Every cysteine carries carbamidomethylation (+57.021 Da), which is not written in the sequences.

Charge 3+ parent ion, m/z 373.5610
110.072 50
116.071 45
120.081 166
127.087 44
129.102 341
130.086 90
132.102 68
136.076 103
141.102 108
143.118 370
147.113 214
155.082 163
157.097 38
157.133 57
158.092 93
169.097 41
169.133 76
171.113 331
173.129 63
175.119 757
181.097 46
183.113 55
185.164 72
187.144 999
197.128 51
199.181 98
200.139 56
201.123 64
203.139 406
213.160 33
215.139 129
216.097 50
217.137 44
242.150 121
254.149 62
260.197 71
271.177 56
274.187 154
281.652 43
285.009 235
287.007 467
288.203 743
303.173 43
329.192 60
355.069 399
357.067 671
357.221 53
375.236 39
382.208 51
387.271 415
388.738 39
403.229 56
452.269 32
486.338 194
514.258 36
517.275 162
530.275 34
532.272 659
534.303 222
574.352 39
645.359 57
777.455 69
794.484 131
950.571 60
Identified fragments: 175.119 [y1], 274.187 [y2], 387.271 [y3], 486.338 [y4], 794.484 [y7], 950.571 [y9], 169.097 [b2], 158.092 [y1-NH3], 777.455 [y7-NH3], 388.738 [y7-H2O^2+], 141.102 [a2]
Interpretation: APGVQT(-18.01)PVIVR
Probability: 0.85
Mods: dehydration on T6
Elemental formula: C51H87N15O13
Theoretical neutral mass: 1117.6608 Da
Explained intensity: 19%
Backbone bonds with an ion: 6 of 10
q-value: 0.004
Neutral mass: 1117.661 Da
Order taken from the database: A1-P2, G3-V4, Q5-P7

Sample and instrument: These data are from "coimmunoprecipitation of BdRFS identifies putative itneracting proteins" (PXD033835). Origin (species): Brachypodium distachyon. Conditions of this sample: material: leaf; health: healthy; extract: co-immunoprecipitation eluate, in-gel trypsin digest. Cleavage enzyme: trypsin. MS/MS acquired on Q Exactive HF. The peak lists were processed by MaxQuant, which moves fragments of known charge to their 1+ m/z.